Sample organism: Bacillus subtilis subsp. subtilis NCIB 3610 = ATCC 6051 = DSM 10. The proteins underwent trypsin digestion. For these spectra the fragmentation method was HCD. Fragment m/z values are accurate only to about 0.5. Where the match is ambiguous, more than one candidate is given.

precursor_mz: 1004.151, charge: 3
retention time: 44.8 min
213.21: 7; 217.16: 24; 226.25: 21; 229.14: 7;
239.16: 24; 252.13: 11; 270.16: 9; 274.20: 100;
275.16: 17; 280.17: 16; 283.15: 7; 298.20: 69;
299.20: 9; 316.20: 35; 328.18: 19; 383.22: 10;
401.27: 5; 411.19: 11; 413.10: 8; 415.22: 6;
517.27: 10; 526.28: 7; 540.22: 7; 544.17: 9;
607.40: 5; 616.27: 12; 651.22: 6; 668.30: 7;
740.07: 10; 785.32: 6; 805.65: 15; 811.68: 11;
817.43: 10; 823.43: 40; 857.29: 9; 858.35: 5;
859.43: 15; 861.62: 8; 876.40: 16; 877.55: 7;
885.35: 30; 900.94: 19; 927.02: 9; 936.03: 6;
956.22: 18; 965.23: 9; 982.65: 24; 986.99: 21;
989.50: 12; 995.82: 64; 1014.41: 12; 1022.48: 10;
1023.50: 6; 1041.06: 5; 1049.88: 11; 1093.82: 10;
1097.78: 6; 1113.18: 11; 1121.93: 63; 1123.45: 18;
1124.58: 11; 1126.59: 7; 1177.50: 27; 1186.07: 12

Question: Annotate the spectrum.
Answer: [(274.20, "y2 +VR"), (517.27, "y4 +QD"), (616.27, "y5 +V"), (859.43, "y7 +NE"), (1022.48, "y8 +Y"), (1123.45, "y9 +T"), (740.07, "y12²⁺ +HSM"), (1014.41, "y17²⁺"), (1049.88, "y18²⁺ +A"), (1121.93, "y20²⁺ +GS"), (861.62, "y23³⁺ +DPQ"), (217.16, "b2 +ES"), (316.20, "b3 +V"), (544.17, "b5 +LD"), (298.20, "b3-H2O"), (411.19, "b4-H2O"), (526.28, "b5-H2O"), (401.27, "a4"), (885.35, "a9"), (1023.50, "y8 M+1"), (1124.58, "y9 M+1")]

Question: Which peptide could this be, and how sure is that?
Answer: ESVLDPQGSAVQHALHSMTYNEVQDVR (high, 99%)

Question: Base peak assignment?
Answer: m/z 274.20 is assigned as y2, that is, the last 2 residues (VR), charge 1+.

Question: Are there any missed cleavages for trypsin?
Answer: It has none.

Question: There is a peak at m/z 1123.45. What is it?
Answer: m/z 1123.45 is due to y9, that is, the last 9 residues (TYNEVQDVR), charge 1+.

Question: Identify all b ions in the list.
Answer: b2, b3 and b5.